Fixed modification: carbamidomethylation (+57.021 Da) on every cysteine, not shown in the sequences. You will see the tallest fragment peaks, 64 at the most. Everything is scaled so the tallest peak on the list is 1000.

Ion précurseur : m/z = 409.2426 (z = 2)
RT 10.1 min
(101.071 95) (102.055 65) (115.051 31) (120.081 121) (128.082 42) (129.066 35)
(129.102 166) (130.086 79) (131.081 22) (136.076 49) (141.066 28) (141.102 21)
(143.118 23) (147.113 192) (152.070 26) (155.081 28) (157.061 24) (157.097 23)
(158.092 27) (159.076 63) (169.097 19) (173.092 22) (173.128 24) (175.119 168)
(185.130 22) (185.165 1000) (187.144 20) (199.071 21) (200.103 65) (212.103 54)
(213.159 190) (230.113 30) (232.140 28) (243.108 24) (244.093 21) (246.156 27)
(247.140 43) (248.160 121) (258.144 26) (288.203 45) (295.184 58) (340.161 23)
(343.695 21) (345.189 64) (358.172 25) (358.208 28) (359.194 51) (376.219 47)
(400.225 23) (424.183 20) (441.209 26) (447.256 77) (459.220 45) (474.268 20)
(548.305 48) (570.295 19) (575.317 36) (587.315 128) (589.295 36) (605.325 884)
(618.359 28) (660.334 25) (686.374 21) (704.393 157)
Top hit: LVGTAQTK (confidence 99%)
Formula: C35H64N10O12 | Cleavages seen: 7 of 7 | Order not fixed by the main ion series: none
Fragment annotation:
y1 147.11
y2 248.16
y3 376.22
y4 447.26
y5 548.31
y6 605.33
y7 704.39
b2 213.16
y1-H2O 129.10
y1-NH3 130.09
y3-H2O 358.21
y3-NH3 359.19
y6-H2O 587.32
y7-H2O²⁺ 343.70
a2 185.17
GT-CO internal 131.08
GT-H2O internal 141.07
TA-H2O internal 155.08
VG internal 157.10
GT internal 159.08
TA internal 173.09
AQ internal 200.10
QT-H2O internal 212.10
QT internal 230.11
VGT internal 258.14
GTAQ internal 358.17
imm. Q 101.07

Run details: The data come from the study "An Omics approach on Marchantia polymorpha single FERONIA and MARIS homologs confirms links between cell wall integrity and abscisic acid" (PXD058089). The material is from Marchantia polymorpha. Sample conditions: run type: fraction series; material: thallus with rhizoids; pooled conditions: Tak-1, Tak-2, Mpfer-1, Mpmri-1; extract: strong cation exchange fractionation; fraction: SCX fraction 5. The protease used was trypsin. Setup: Q Exactive Plus, HCD.